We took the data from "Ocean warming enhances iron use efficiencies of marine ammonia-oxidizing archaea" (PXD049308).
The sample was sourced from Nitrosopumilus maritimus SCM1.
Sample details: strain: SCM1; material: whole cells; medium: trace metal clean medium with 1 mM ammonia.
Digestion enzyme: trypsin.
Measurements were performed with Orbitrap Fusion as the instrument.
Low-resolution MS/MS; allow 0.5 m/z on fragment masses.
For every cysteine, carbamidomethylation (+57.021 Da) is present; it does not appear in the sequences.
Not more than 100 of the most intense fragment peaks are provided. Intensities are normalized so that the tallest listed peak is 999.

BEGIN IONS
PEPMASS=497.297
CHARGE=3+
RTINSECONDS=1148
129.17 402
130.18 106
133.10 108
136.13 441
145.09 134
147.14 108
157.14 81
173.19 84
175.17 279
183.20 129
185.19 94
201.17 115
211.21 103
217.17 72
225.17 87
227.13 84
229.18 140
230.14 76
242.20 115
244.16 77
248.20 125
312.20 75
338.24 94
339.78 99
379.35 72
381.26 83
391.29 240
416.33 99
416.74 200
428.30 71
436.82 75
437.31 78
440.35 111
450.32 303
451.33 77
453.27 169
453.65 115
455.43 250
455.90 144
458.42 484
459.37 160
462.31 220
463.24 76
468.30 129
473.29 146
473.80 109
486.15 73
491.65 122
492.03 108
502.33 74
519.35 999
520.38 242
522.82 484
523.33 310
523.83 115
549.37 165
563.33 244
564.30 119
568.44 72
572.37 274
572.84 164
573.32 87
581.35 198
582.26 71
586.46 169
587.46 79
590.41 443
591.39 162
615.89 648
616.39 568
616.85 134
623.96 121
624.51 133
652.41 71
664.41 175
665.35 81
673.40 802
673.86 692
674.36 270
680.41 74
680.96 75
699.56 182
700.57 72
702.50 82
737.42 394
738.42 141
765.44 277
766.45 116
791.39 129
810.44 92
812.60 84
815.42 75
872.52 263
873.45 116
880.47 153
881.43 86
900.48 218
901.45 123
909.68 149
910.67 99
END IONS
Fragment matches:
- y1+, 147.14
- y2+, 248.20
- y4+, 458.42
- y5+, 586.46
- y6+, 699.56
- y7+, 812.60
- y8+, 909.68
- y8++, 455.43
- y11++, 623.96
- b2+, 244.16
- b3+, 381.26
- b4+, 468.30
- b5+, 581.35
- b6++, 339.78
- b7+, 791.39
- y1-H2O+, 129.17
- y5-H2O+, 568.44
- y4+ 13C, 459.37
- b5+ 13C, 582.26
- y5+ 13C, 587.46
- y6+ 13C, 700.57
- y8+ 13C, 910.67
Potential peptides:
  DQHSIPLIKPITK [99%]
Mods: none | Chemical formula: C68H116N18O19 | Matched intensity: 18% | Cleavages seen: 10 of 12 | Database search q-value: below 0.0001 | Source protein: Small ribosomal subunit protein uS15 (rps15, A9A4V0) | Position in protein: 56-68 | Precursor neutral mass: 1488.869 Da | Residues the ladder does not order: D1-Q2, P10-I11